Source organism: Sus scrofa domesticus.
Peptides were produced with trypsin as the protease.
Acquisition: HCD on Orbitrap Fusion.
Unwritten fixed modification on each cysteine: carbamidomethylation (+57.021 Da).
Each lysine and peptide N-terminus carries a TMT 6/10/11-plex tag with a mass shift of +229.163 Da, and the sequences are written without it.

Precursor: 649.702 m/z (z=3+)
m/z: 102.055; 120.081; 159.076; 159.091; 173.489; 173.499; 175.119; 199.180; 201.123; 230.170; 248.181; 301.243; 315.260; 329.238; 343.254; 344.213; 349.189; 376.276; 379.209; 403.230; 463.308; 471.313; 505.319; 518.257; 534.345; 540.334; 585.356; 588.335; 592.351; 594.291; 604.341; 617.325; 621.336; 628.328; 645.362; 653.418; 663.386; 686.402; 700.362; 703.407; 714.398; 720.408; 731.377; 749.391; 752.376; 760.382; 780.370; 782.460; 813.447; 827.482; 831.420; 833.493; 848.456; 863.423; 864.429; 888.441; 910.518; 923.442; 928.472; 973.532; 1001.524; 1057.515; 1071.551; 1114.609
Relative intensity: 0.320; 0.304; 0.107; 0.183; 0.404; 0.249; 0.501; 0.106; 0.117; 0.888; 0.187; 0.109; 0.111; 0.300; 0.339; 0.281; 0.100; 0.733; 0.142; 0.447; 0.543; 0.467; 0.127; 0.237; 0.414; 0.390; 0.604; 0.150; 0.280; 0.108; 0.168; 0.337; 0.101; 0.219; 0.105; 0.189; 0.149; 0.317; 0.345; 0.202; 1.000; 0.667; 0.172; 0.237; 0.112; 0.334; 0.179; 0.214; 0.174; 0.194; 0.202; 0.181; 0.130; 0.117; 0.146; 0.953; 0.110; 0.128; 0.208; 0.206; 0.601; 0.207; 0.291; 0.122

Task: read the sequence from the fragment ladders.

From precursor m/z 649.702 and charge 3+, the neutral mass comes to 1946.084 Da.

The y series is read from the C-terminus and starts from water plus a proton (19.018):
y1 376.276: +357.258 = K(+229.16)
y2 463.308: +87.032 = S
y3 534.345: +71.037 = A
y4 663.386: +129.041 = E
y5 720.408: +57.022 = G
y6 833.493: +113.085 = L/I
From the last y ion to the whole peptide (MH+): 1113.60 = a stretch of undetermined residues

The b ladder begins at 1.007 (a proton) and is read from the N-terminus:
b1 344.213: +343.206 = N with the terminal +229.16
b3 588.335: +244.122 = possibly F + P, or L/I + M (order not shown)
b4 645.362: +57.027 = G
b5 760.382: +115.020 = a gap consistent with D
b6 831.420: +71.038 = A
b7 888.441: +57.021 = G
b8 1001.524: +113.083 = L/I
b9 1114.609: +113.085 = L/I

From these steps alone: N[244.122]G[115.020]AGLLLGEASK. L stands for leucine or isoleucine, which have the same mass.

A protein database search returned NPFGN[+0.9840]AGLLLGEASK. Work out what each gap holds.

244.122 Da is PF, whose residues add up to 244.121.
115.020 Da is N[+0.9840], whose residues add up to 115.027.
Total: 1946.088 Da calculated, 1946.084 Da from the precursor.

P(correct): 99%
Peaks accounted for:
102.055 → imm(E)
120.081 → imm(F)
230.170 → intact tag
344.213 → b1
376.276 → y1
463.308 → y2
534.345 → y3
585.356 → y10-H2O²⁺
588.335 → b3
628.328 → b4-NH3
645.362 → b4
663.386 → y4
720.408 → y5
760.382 → b5
831.420 → b6
833.493 → y6
888.441 → b7
973.532 → a8
1001.524 → b8
1114.609 → b9